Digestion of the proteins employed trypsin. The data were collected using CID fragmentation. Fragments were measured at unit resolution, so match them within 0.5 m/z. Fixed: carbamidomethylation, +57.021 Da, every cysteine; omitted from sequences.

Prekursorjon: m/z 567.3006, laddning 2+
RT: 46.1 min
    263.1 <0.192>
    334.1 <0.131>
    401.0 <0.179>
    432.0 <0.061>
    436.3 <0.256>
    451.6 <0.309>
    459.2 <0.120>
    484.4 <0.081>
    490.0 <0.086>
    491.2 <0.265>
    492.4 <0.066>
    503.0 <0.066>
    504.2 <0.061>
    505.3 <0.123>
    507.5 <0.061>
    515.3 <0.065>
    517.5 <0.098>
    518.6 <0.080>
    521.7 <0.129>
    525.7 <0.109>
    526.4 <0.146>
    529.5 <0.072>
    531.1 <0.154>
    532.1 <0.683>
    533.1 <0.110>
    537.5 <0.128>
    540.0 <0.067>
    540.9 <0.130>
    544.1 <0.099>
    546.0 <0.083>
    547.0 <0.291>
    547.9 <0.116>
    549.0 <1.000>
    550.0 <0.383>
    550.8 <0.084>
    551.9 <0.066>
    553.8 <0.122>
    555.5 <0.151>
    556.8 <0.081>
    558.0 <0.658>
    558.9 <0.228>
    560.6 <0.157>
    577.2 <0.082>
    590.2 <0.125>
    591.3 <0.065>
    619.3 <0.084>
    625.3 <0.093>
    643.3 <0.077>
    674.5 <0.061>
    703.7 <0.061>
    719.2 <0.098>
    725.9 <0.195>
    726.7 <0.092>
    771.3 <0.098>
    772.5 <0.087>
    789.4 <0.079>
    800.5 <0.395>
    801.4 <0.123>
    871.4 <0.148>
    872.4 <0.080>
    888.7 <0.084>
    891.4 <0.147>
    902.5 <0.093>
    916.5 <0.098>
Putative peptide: FDAPLVSAASR (0.99)
Mods: none
Elemental formula: C50H80N14O16
Share of listed intensity explained: 27%
Backbone bonds with an ion: 4 of 10
Neutral mass: 1132.587 Da
Peak annotations: 263.1 b2; 334.1 b3; 401.0 y8++; 436.3 y9++; 491.2 y5; 544.1 b5; 558.0 precursor-H2O++; 590.2 y6; 591.3 y6 13C; 625.3 b6-H2O; 643.3 b6; 800.5 y8; 871.4 y9